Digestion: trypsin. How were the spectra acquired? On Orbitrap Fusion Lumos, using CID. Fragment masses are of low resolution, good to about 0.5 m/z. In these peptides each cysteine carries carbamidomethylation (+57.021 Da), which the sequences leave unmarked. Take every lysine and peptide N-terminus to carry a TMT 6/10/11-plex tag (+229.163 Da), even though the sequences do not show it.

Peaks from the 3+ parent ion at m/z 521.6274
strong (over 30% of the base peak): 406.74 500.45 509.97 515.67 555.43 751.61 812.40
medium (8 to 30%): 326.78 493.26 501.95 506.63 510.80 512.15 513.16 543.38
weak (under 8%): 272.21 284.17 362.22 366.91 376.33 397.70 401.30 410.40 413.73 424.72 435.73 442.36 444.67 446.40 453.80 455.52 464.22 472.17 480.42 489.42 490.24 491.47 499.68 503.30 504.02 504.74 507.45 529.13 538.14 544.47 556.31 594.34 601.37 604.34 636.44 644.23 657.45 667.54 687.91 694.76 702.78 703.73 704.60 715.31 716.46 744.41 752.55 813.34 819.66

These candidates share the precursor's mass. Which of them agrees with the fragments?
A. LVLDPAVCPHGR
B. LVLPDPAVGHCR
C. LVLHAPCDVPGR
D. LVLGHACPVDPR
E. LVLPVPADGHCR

Best fit: E
For the b and y ions, the match counts are 4 for A, 6 for B, 9 for C, 6 for D and 11 for E.

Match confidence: confident, 99%
Fragment ions:
* 326.78 = b4²⁺
* 406.74 = y7²⁺
* 442.36 = b2
* 472.17 = y3
* 504.74 = y9²⁺
* 512.15 = y4-NH3
* 515.67 = p-H2O³⁺
* 555.43 = b3
* 556.31 = b3 M+1
* 644.23 = y5
* 715.31 = y6
* 716.46 = y6 M+1
* 751.61 = b5
* 752.55 = b5 M+1
* 812.40 = y7
* 813.34 = y7 M+1